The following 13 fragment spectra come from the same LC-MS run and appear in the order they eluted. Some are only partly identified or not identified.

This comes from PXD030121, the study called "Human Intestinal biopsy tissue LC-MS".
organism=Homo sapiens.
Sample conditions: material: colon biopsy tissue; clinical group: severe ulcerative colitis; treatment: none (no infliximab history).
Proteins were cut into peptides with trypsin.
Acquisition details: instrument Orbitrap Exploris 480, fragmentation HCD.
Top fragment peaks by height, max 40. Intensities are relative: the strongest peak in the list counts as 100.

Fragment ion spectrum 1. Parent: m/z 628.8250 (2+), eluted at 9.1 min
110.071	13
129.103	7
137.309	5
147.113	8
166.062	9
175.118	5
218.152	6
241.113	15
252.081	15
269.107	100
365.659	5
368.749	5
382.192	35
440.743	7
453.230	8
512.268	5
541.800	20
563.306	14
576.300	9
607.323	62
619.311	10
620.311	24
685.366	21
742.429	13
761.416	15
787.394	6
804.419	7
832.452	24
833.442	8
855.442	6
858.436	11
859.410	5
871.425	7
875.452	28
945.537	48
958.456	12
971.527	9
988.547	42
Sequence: MHLAGK[+43.0058]TEQAK
Estimated probability: 0.75
Measured neutral mass: 1255.635 Da
Assigned peaks: [(269.107, "b2"), (988.547, "y9"), (382.192, "b3"), (875.452, "y8"), (620.311, "precursor-NH3²⁺"), (241.113, "a2"), (563.306, "y10²⁺"), (110.071, "Imm-H"), (858.436, "y8-NH3"), (971.527, "y9-NH3"), (576.300, "y5"), (147.113, "y1"), (453.230, "b4"), (804.419, "y7"), (129.103, "y1-H2O"), (218.152, "y2"), (787.394, "y7-NH3")]

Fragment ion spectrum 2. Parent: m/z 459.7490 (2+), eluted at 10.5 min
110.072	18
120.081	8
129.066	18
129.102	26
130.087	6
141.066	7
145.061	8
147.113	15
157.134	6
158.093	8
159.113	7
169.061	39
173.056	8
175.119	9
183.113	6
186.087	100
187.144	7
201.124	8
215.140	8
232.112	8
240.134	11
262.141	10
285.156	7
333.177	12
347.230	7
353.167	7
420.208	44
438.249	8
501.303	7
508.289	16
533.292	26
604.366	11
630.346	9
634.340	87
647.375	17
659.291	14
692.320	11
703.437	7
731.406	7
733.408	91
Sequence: GDVEK[+43.0058]LSK
Estimated probability: 0.40
Measured neutral mass: 917.483 Da
Assigned peaks: [(129.102, "y1-H2O"), (647.375, "y5"), (147.113, "y1"), (630.346, "y5-NH3"), (173.056, "b2"), (145.061, "a2"), (347.230, "y3"), (501.303, "y4-NH3"), (130.087, "y1-NH3")]

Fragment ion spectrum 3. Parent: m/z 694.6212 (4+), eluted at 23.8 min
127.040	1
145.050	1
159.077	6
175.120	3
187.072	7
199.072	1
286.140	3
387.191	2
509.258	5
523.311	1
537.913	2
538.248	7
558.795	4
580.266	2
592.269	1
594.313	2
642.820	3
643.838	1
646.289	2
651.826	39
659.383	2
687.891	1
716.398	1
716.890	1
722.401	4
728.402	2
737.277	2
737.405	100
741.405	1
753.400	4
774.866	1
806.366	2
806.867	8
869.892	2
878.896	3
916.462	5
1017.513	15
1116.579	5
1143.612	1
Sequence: SIPTHREIQQALVDAGDKPAT[-18.0106]FVGSR
Estimated probability: 0.20
Other contenders: SIPTHREIQQALVDAGDKPATFVGS[-18.0106]R - 0.15
The peaks do not settle the modification site.
Measured neutral mass: 2774.456 Da
Assigned peaks (best match): [(737.405, "b13²⁺"), (651.826, "y13²⁺"), (187.072, "DA internal"), (159.077, "DA-CO internal"), (916.462, "b17²⁺"), (1116.579, "y11"), (558.795, "y11²⁺"), (642.820, "y13-H2O²⁺"), (175.120, "y1"), (286.140, "VDA internal"), (728.402, "b13-H2O²⁺"), (594.313, "y12²⁺")]

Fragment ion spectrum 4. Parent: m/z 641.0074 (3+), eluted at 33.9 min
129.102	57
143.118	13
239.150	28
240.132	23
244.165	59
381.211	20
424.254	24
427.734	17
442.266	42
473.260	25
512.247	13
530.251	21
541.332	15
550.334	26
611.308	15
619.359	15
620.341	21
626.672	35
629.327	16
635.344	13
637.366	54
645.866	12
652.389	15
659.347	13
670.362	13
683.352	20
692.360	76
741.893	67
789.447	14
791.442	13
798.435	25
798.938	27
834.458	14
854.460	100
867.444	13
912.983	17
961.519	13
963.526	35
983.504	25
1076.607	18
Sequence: [+43.0058]-VAC[+57.0215]EKTVSTLHHVLQR
Estimated probability: 0.25
Other contenders: VAC[+57.0215]EK[+43.0058]TVSTLHHVLQR - 0.05
The peaks do not settle the modification site.
Measured neutral mass: 1920.000 Da
Assigned peaks (best match): [(854.460, "y14²⁺"), (637.366, "y11-NH3²⁺"), (652.389, "y5"), (789.447, "y6"), (635.344, "precursor-NH3³⁺"), (645.866, "y11²⁺")]

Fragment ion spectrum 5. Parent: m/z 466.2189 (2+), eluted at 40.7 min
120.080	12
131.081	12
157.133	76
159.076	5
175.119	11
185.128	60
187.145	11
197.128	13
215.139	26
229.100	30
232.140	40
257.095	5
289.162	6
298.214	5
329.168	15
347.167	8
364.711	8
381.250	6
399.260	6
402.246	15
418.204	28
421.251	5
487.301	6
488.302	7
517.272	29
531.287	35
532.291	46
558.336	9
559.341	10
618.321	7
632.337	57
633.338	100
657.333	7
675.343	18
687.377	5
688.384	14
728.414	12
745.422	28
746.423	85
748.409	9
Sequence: C[+39.9949]IGTDLNR
Estimated probability: 0.75
Measured neutral mass: 930.423 Da
Assigned peaks: [(229.100, "a2"), (517.272, "y4"), (675.343, "y6"), (329.168, "y6-H2O²⁺"), (402.246, "y3"), (175.119, "y1"), (657.333, "y6-H2O"), (618.321, "y5"), (289.162, "y2"), (257.095, "b2")]

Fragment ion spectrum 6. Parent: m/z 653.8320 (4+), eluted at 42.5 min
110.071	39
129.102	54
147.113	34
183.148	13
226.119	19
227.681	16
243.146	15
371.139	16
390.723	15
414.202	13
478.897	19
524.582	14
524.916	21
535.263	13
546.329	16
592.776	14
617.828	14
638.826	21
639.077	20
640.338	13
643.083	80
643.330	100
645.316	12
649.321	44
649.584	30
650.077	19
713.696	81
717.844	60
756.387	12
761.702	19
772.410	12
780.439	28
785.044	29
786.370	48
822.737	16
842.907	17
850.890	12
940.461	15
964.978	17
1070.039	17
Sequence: TSNK[+43.0058]PLMIIHHLDEC[+57.0215]PHSQALK
Estimated probability: 0.90
Calculated monoisotopic mass: 2611.2999 Da
Cleavages seen: 13 of 21
Measured neutral mass: 2611.299 Da
Assigned peaks: [(713.696, "y18³⁺"), (717.844, "y12²⁺"), (129.102, "y1-H2O"), (786.370, "y13²⁺"), (649.321, "y11²⁺"), (110.071, "Imm-H"), (147.113, "y1"), (649.584, "precursor-NH3⁴⁺"), (785.044, "b20³⁺"), (780.439, "y7"), (524.916, "y13³⁺ isotope"), (478.897, "y12³⁺"), (964.978, "y16²⁺"), (1070.039, "y18²⁺"), (842.907, "y14²⁺"), (822.737, "b21³⁺"), (546.329, "y5"), (940.461, "y8"), (390.723, "y7²⁺"), (524.582, "y13³⁺"), (592.776, "y10²⁺"), (535.263, "y9²⁺"), (772.410, "b13²⁺")]

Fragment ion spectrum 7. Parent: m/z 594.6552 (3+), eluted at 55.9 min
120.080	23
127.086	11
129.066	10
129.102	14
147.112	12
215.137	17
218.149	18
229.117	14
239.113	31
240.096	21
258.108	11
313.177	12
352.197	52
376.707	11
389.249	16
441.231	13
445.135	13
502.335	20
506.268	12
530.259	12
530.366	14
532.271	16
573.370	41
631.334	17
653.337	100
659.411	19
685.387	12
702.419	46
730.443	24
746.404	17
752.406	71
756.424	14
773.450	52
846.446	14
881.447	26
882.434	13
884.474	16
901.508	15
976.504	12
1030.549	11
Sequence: THLPGFVEQAEALK[+43.0058]AK
Estimated probability: 0.90
Calculated monoisotopic mass: 1780.9472 Da
Cleavages seen: 12 of 15
Measured neutral mass: 1780.944 Da
Assigned peaks: [(653.337, "b6"), (752.406, "b7"), (352.197, "b3"), (773.450, "y7"), (573.370, "y5"), (239.113, "b2"), (881.447, "b8"), (120.080, "Imm-F"), (240.096, "EQ-H2O internal"), (502.335, "y4"), (218.149, "y2"), (389.249, "y3"), (884.474, "y8-NH3"), (901.508, "y8"), (756.424, "y7-NH3"), (229.117, "VE internal"), (129.102, "y1-H2O"), (441.231, "b8²⁺"), (530.259, "PGFVE internal"), (506.268, "b5"), (147.112, "y1"), (685.387, "y6-NH3"), (258.108, "EQ internal"), (1030.549, "y9"), (376.707, "b7²⁺")]

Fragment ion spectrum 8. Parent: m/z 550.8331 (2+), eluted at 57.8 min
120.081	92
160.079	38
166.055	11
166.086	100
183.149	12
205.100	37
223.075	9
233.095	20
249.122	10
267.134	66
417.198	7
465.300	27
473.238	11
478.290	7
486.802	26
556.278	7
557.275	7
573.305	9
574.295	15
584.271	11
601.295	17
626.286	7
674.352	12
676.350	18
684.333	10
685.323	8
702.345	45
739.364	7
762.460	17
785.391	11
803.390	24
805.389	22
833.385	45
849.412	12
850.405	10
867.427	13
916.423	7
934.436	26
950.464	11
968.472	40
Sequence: GAPLAK[+43.0058]VVFR
Estimated probability: 0.30
Measured neutral mass: 1099.652 Da
Assigned peaks: [(120.081, "Imm-F"), (486.802, "y8²⁺"), (762.460, "y6"), (478.290, "y8-NH3²⁺")]

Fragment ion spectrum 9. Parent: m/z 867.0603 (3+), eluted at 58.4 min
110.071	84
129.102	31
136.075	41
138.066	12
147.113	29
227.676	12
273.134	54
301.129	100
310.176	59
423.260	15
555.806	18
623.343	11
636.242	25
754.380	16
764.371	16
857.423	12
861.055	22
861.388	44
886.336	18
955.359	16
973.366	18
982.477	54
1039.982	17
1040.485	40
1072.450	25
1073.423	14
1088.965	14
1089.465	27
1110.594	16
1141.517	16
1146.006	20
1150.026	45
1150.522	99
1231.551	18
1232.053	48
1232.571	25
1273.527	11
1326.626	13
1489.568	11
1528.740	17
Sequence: HYGYN[+0.9840]SYSVSNSEKDIMAEIYK
Estimated probability: 0.98
Calculated monoisotopic mass: 2598.1584 Da
Cleavages seen: 14 of 21
Measured neutral mass: 2598.159 Da
Assigned peaks: [(301.129, "b2"), (1150.522, "y20²⁺ isotope"), (110.071, "Imm-H"), (310.176, "y2"), (273.134, "a2"), (1232.053, "y21²⁺ isotope"), (1150.026, "y20²⁺"), (861.388, "precursor-NH3³⁺"), (136.075, "Imm-Y"), (1040.485, "y18²⁺ isotope"), (129.102, "y1-H2O"), (147.113, "y1"), (1089.465, "b19²⁺ isotope"), (636.242, "b5"), (1072.450, "b9"), (861.055, "precursor-H2O³⁺"), (1231.551, "y21²⁺"), (973.366, "b8"), (886.336, "b7"), (1039.982, "y18²⁺"), (1110.594, "y9"), (754.380, "y6"), (764.371, "y13²⁺"), (1141.517, "y20-NH3²⁺"), (955.359, "b8-H2O"), (423.260, "y3"), (1088.965, "b19²⁺"), (857.423, "y15²⁺"), (1273.527, "b11"), (1489.568, "b13"), (623.343, "y5")]

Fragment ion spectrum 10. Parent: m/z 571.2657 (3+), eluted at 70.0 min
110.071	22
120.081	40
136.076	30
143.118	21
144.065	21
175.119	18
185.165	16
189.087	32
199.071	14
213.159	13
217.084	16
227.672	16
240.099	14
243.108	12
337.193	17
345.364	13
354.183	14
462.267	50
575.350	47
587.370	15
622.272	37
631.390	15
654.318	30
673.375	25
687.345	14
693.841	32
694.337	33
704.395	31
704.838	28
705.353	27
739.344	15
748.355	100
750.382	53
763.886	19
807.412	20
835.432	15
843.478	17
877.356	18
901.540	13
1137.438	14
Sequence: unidentified
Measured neutral mass: 1710.775 Da

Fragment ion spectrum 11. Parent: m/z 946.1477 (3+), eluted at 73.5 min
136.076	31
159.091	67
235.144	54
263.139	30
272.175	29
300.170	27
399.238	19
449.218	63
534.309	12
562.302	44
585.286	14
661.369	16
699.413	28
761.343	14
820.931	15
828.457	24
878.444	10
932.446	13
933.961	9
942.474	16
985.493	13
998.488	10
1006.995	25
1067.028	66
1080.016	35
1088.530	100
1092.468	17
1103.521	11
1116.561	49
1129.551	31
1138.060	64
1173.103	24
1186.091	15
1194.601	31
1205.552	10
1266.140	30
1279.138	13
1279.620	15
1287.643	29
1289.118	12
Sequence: YVWLVYEQDRPLK[+43.0058]C[+57.0215]DEPILSNR
Estimated probability: 0.75
Measured neutral mass: 2835.421 Da
Assigned peaks: [(1088.530, "y17²⁺"), (159.091, "Imm-W"), (1138.060, "y18²⁺"), (449.218, "b3"), (235.144, "a2"), (562.302, "b4"), (1080.016, "y17-NH3²⁺"), (136.076, "Imm-Y"), (1129.551, "y18-NH3²⁺"), (1194.601, "y19²⁺"), (263.139, "b2"), (272.175, "WL-CO internal"), (1287.643, "y20²⁺"), (699.413, "y6"), (300.170, "WL internal"), (1006.995, "y16²⁺"), (828.457, "y7"), (399.238, "VWL internal"), (661.369, "b5"), (942.474, "y15²⁺"), (1186.091, "y19-NH3²⁺"), (820.931, "y13²⁺"), (1279.138, "y20-NH3²⁺"), (534.309, "a4"), (1103.521, "y9"), (878.444, "y14²⁺"), (998.488, "y16-NH3²⁺"), (933.961, "y15-NH3²⁺")]

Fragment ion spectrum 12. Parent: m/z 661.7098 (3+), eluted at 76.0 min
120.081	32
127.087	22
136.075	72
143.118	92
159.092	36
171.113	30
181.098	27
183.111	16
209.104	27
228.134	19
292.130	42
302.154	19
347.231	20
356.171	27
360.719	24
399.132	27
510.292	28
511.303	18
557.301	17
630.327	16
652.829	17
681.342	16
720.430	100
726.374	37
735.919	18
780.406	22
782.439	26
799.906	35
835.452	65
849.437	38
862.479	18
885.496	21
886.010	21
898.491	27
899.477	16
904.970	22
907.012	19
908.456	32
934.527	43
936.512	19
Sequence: GLMLVHNK[+43.0058]LVDPLYSIK
Estimated probability: 0.90
Calculated monoisotopic mass: 1982.1023 Da
Cleavages seen: 9 of 16
Measured neutral mass: 1982.108 Da
Assigned peaks: [(720.430, "y6"), (143.118, "a2"), (136.075, "Imm-Y"), (835.452, "y7"), (934.527, "y8"), (171.113, "b2"), (510.292, "y4"), (898.491, "y15-NH3²⁺"), (360.719, "y6²⁺"), (347.231, "y3"), (302.154, "b3"), (936.512, "b8"), (907.012, "y15²⁺"), (862.479, "b15²⁺")]

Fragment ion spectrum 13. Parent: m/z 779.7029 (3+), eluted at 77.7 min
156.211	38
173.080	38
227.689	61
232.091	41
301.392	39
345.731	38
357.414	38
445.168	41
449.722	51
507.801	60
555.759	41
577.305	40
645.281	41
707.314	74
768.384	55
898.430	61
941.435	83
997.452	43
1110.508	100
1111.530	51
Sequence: DSQNPLLMWAAPDPATGQN[+0.9840]GPR
Estimated probability: 0.60
Measured neutral mass: 2336.087 Da
Assigned peaks: [(1110.508, "y11"), (898.430, "y9"), (768.384, "b7"), (449.722, "y9²⁺"), (1111.530, "y21²⁺"), (555.759, "y11²⁺"), (445.168, "b4")]